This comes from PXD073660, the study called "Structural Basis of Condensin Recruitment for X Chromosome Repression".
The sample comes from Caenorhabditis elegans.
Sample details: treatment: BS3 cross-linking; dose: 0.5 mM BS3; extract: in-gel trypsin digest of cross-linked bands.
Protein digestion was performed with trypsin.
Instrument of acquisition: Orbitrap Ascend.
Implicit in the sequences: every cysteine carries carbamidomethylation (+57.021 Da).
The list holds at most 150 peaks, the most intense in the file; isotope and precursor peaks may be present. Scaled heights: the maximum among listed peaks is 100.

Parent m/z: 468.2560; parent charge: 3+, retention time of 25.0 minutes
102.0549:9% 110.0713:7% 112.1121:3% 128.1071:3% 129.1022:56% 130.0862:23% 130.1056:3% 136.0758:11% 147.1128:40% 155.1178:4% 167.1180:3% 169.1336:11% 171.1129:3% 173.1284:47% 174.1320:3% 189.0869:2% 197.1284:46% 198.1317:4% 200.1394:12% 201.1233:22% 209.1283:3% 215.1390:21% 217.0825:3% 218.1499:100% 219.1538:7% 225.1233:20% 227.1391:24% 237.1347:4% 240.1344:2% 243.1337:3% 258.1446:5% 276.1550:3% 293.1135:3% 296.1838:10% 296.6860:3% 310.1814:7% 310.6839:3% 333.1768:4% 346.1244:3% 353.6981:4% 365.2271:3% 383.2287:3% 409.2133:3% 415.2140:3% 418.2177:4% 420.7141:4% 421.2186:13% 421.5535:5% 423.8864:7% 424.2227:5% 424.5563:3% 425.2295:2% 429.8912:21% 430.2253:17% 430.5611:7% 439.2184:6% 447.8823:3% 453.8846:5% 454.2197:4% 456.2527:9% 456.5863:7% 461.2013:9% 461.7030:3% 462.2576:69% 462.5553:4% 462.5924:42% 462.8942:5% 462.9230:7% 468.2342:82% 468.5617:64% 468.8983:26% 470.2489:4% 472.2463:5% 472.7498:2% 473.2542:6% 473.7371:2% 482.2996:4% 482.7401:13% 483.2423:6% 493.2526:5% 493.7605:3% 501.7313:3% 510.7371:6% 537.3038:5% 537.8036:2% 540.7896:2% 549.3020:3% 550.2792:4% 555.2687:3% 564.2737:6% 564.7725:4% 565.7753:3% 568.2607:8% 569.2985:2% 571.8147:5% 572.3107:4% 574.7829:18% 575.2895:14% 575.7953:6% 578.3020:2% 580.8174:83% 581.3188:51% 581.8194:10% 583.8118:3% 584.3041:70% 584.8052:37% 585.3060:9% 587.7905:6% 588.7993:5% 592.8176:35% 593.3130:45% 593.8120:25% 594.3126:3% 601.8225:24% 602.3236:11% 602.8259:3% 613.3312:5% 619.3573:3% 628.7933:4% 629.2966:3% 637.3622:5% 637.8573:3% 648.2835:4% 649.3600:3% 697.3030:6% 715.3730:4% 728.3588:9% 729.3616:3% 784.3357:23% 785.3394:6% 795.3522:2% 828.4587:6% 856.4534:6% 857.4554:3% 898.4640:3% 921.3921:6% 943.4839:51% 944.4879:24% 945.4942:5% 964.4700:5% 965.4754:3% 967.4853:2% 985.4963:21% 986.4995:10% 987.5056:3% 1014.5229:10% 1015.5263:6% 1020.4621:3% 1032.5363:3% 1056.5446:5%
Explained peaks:
  147.1128 y1
  218.1499 y2
  333.1768 y3
  473.2542 y8 2+
  537.3038 y9 2+
  580.8174 y10 2+
  637.3622 y11 2+
  243.1337 b2
  593.3130 b10 2+
  129.1022 y1-H2O
  130.0862 y1-NH3
  200.1394 y2-H2O
  201.1233 y2-NH3
  571.8147 y10-H2O 2+
  225.1233 b2-H2O
  420.7141 b7-H2O 2+
  470.2489 b8-H2O 2+
  584.3041 b10-H2O 2+
  102.0549 a1
  215.1390 a2
  462.2576 precursor-H2O 3+
  130.1056 y1-H2O isotope
  219.1538 y2 isotope
  462.5924 precursor-H2O 3+ isotope
  462.9230 precursor-H2O 3+ 2nd isotope
  537.8036 y9 2+ isotope
  581.3188 y10 2+ isotope
  581.8194 y10 2+ 2nd isotope
  584.8052 b10-H2O 2+ isotope
  585.3060 b10-H2O 2+ 2nd isotope
  593.8120 b10 2+ isotope
  594.3126 b10 2+ 2nd isotope
Peptide matches: {"(+42.01)-SLSKDREVLDAK": "good, 90%"}
Calculated monoisotopic mass: 1401.7464 Da
Share of listed intensity explained: 44%
Bond coverage: 7 of 11
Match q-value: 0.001
Protein's organism: Caenorhabditis elegans
Neutral mass: 1401.746 Da